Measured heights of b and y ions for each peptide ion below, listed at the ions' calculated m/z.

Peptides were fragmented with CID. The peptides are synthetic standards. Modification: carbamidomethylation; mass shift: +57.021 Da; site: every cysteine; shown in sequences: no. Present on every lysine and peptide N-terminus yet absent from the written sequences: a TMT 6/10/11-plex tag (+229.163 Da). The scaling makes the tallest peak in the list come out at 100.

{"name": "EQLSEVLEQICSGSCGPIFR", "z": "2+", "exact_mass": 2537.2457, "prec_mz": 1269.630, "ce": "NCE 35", "mz": [359.213,487.271,532.324,589.346,600.355,687.387,749.376,816.430,836.408,893.430,915.498,969.956,980.462,1026.498,1028.583,1090.527,1140.492,1157.625,1253.577,1285.684,1381.635,1398.768,1510.678,1558.798,1623.762,1645.830,1702.852,1722.830,1789.884,1851.873,1938.905,1949.915], "intensity": [5,34,6,10,28,29,10,100,10,25,95,1,36,3,64,1,94,74,22,49,73,37,65,12,73,5,4,37,5,14,31,5], "annotation": ["b1","b2","y4","y5","b3","b4","y6","b5","y7","y8","b6","y17 2+","y9","y18 2+","b7","y19 2+","y10","b8","y11","b9","y12","b10","y13","b11","y14","b12","b13","y15","b14","y16","y17","b15"]}

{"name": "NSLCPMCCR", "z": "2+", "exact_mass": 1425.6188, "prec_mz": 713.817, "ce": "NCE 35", "mz": [313.614,335.150,344.213,362.140,431.245,442.156,495.180,498.698,542.214,544.329,626.221,704.360,723.273,801.413,883.304,932.453,996.388,1083.420,1092.484,1252.514], "intensity": [1,5,24,2,32,1,8,3,6,40,8,100,58,3,54,31,27,43,17,13], "annotation": ["y4 2+","y2","b1","y5 2+","b2","y6 2+","y3","y7 2+","y8 2+","b3","y4","b4","y5","b5","y6","b6","y7","y8","b7","b8"]}

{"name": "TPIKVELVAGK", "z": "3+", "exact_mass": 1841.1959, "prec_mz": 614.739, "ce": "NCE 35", "mz": [331.218,376.276,428.271,433.297,449.810,499.344,504.334,541.355,563.865,603.403,620.407,651.431,669.942,705.460,707.974,716.487,733.971,756.500,845.529,944.598,1126.724], "intensity": [30,8,1,42,19,26,68,4,100,33,40,10,86,36,1,31,7,85,14,6,1], "annotation": ["b1","y1","b2","y2","b4 2+","b5 2+","y3","b3","b6 2+","y4","b7 2+","y8 2+","b8 2+","b9 2+","y9 2+","y5","b10 2+","y10 2+","y6","y7","b6"]}

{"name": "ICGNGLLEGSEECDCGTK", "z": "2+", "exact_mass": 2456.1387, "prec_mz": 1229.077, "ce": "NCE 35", "mz": [343.254,376.276,477.323,503.285,534.345,560.306,674.349,694.376,731.371,809.402,844.455,957.539,969.433,977.938,1057.953,1086.582,1098.476,1143.603,1314.550,1359.678,1371.572,1488.720,1500.614,1613.698,1648.751,1726.782,1763.778,1783.804,1923.808,1954.868,1980.830], "intensity": [4,14,4,5,8,3,15,100,19,18,40,36,24,5,2,80,28,27,17,17,82,27,34,22,5,6,72,6,2,3,1], "annotation": ["b1","y1","y2","b2","y3","b3","b4","y4","b5","y5","b6","b7","y6","y16 2+","y17 2+","b8","y7","b9","y9","b11","y10","b12","y11","y12","b13","y13","b14","y14","b15","y16","b16"]}

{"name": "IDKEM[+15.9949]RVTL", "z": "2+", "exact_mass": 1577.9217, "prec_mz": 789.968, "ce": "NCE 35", "mz": [343.254,458.281,472.794,488.319,546.312,561.331,618.845,624.363,635.354,673.897,724.421,764.397,815.539,944.582,1091.617,1121.655,1236.682], "intensity": [10,70,8,10,2,100,8,25,51,20,51,3,7,88,4,42,10], "annotation": ["b1","b2","b4 2+","y4","b5 2+","y7 2+","y8 2+","b6 2+","y5","b7 2+","b8 2+","y6","b3","b4","b5","y7","y8"]}

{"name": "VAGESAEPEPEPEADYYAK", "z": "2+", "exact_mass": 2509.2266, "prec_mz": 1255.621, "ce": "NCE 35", "mz": [376.276,400.276,447.313,457.297,586.340,610.376,673.372,706.351,744.409,773.440,819.398,873.452,888.466,959.504,970.504,1088.546,1091.505,1099.547,1185.599,1325.642,1411.694,1540.737,1551.738,1622.775,1637.790,1737.802,1766.832,1837.869,1900.865,1924.901], "intensity": [3,5,5,4,17,6,14,1,25,40,2,94,4,10,3,1,1,37,40,25,51,2,8,3,100,22,7,5,3,8], "annotation": ["y1","b2","y2","b3","b4","y3","b5","y10 2+","b6","y4","y12 2+","b7","y5","y6","b8","y7","y18 2+","b9","y8","b11","y10","y11","b13","b14","y12","b15","y13","y14","b16","y15"]}

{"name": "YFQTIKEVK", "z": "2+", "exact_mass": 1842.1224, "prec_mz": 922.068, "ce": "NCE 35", "mz": [376.276,393.234,475.344,481.326,537.868,540.302,588.392,604.387,620.379,652.421,668.361,684.900,725.955,734.434,769.408,882.492,961.645,1074.729,1175.776,1239.750,1303.835,1368.793,1450.903,1467.861], "intensity": [72,37,63,8,5,26,8,37,18,16,54,70,70,63,38,44,95,37,67,40,29,71,61,100], "annotation": ["y1","b1","y2","y4 2+","y5 2+","b2","y6 2+","y3","b6 2+","y7 2+","b3","b7 2+","y8 2+","b8 2+","b4","b5","y4","y5","y6","b6","y7","b7","y8","b8"]}

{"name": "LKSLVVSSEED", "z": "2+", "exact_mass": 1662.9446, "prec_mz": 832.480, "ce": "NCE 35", "mz": [343.254,479.162,500.352,549.886,566.194,593.402,636.918,661.356,665.262,700.512,701.440,764.331,765.961,787.544,900.628,999.697,1098.765,1185.797,1272.829,1321.705,1401.872], "intensity": [3,1,33,57,3,35,16,2,4,7,75,2,100,8,10,24,18,5,2,3,2], "annotation": ["b1","y4","b5 2+","b6 2+","y5","b7 2+","b8 2+","y10 2+","y6","b2","b9 2+","y7","b10 2+","b3","b4","b5","b6","b7","b8","y10","b9"]}

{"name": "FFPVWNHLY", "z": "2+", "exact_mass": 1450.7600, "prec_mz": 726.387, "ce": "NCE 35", "mz": [295.165,377.239,432.224,524.307,546.267,579.308,621.360,635.850,720.428,906.508,928.468,1020.550,1075.536,1157.609], "intensity": [1,3,4,9,3,100,11,83,3,10,3,40,2,4], "annotation": ["y2","b1","y3","b2","y4","b7 2+","b3","b8 2+","b4","b5","y7","b6","y8","b7"]}